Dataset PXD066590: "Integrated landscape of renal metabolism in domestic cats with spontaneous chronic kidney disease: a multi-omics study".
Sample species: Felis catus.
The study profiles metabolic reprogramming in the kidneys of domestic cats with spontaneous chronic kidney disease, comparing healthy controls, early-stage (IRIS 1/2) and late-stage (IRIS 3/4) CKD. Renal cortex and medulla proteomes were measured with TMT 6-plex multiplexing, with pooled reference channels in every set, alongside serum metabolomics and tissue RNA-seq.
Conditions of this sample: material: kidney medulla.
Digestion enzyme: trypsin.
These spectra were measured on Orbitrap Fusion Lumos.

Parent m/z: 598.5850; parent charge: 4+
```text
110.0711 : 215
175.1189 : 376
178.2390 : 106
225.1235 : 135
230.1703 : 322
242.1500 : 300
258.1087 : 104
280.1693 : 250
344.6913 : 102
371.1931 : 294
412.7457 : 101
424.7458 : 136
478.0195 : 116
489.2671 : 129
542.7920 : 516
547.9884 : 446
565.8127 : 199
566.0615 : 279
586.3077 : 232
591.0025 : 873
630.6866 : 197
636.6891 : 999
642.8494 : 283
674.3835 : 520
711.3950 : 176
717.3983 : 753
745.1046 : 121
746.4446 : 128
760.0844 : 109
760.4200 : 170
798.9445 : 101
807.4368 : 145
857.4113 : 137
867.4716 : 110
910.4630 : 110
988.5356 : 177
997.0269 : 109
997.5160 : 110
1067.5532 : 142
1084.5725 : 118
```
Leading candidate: LQELHEK[+229.1629]LSPLGEELRDR
Chance of being right: 0.99
Also possible: none
PTMs: a TMT 6/10/11-plex tag on K7
Elemental formula: C101[13C]4H176N29[15N]O33
Intensity explained: 74%
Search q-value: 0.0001
Protein's organism: Felis catus
Neutral mass: 2390.311 Da
Residues whose order the peaks leave open: P10-E13, L15-D17
Peaks accounted for: imm. H = 110.07, y1 = 175.12, b2-17 = 225.12, whole tag = 230.17, b2 = 242.15, internal-QE = 258.11, y4^2+ = 280.17, y5^2+ = 344.69, b3 = 371.19, y9^2+ = 542.79, y12^3+ = 547.99, y10^2+ = 586.31, y13^3+ = 591.00, y14^3+ = 636.69, y11^2+ = 642.85, y15^3+ = 674.38, y16^3+ = 717.40, y17^3+ = 760.08, y17^3+ 13C = 760.42, y7-17 = 857.41, y9-17 = 1067.55, y9 = 1084.57